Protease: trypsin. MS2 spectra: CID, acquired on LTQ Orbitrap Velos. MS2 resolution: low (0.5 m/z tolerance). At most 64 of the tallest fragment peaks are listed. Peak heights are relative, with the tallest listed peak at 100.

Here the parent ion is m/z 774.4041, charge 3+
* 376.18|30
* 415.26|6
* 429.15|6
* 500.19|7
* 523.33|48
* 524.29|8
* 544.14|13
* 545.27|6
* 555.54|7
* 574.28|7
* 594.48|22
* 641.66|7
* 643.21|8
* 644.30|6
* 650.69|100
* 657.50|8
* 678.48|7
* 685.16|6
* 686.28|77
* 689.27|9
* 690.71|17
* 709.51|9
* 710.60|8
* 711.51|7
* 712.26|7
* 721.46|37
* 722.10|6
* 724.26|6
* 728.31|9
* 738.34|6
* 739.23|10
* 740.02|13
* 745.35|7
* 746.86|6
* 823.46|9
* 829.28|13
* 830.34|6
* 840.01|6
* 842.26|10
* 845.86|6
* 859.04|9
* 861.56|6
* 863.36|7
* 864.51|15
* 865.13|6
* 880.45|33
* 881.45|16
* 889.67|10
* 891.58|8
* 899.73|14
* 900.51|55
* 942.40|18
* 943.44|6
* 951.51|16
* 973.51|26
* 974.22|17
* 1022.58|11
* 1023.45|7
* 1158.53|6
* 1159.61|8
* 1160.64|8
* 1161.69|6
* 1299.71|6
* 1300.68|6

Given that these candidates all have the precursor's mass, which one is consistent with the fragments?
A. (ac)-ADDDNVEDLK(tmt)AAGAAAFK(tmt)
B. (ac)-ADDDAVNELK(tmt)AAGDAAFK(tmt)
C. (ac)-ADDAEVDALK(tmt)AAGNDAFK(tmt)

C
Series b and y, matched ions: 7 for A, 7 for B and 24 for C.

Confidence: 0.99
Fragment annotation: y1 376.18, y2 523.33, y2 isotope 524.29, b5 544.14, b5 isotope 545.27, y3 594.48, b6 643.21, b10++ 650.69, b11++ 686.28, y9++ 690.71, y4 709.51, b12++ 721.46, y10++ 746.86, y5 823.46, b8 829.28, b8 isotope 830.34, y12++ 840.01, b15++ 864.51, y6 880.45, y6 isotope 881.45, y13++ 889.67, b16++ 899.73, b9 942.40, b9 isotope 943.44, y7 951.51, b17++ 973.51, y8 1022.58, y8 isotope 1023.45, b10 1299.71, b10 isotope 1300.68